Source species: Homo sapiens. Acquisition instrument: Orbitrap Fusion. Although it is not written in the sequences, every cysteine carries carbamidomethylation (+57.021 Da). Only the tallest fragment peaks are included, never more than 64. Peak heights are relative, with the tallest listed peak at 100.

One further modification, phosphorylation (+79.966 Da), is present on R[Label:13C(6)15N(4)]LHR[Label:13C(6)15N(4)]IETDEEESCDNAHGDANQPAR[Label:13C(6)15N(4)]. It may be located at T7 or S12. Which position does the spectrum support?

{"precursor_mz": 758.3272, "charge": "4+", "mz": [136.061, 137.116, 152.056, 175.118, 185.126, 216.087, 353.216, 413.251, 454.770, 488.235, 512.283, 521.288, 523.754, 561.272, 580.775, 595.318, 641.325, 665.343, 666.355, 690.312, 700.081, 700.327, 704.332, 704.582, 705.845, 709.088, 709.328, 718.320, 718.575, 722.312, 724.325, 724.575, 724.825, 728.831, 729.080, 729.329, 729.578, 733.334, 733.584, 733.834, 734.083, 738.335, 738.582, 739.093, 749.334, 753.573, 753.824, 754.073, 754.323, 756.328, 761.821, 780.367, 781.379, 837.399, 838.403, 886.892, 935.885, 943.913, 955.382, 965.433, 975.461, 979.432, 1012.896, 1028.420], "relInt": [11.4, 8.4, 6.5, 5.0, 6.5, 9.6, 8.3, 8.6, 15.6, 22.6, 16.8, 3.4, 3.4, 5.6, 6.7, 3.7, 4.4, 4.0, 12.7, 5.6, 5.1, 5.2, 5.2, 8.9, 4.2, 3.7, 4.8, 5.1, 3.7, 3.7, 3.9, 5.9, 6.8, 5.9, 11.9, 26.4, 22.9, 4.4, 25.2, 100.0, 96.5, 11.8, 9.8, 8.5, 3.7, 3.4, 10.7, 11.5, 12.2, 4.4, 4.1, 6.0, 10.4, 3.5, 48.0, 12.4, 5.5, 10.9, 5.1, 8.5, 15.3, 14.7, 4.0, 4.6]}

The ion evidence from b8^2+ at 561.272, b10^2+ at 690.312 and y14^2+ at 761.821 matches a modified T7 and not a modification on S12. The modification is located at T7, i.e. R[Label:13C(6)15N(4)]LHR[Label:13C(6)15N(4)]IET[Phospho]DEEESCDNAHGDANQPAR[Label:13C(6)15N(4)].

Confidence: very high, 99%
Ion assignments:
* 185.13 = y1
* 353.22 = y3
* 413.25 = b6^2+
* 454.77 = b7-H3PO4^2+
* 488.24 = y9^2+
* 512.28 = b8-H3PO4^2+
* 523.75 = y10^2+
* 561.27 = b8^2+
* 580.78 = y11^2+
* 595.32 = y5
* 641.33 = b10-H3PO4^2+
* 666.36 = y6
* 690.31 = b10^2+
* 705.85 = b11-H3PO4^2+
* 733.83 = precursor-H3PO4^4+
* 734.08 = precursor-H3PO4^4+ 13C
* 753.82 = precursor-H2O^4+
* 754.07 = precursor-NH3^4+
* 754.32 = precursor-NH3^4+ 13C
* 761.82 = y14^2+
* 781.38 = y7
* 838.40 = y8
* 886.89 = b14-H3PO4^2+
* 935.89 = b14^2+
* 943.91 = b15-H3PO4^2+
* 955.38 = y17^2+
* 975.46 = y9
* 979.43 = b16-H3PO4^2+
* 1012.90 = y18^2+
* 1028.42 = b16^2+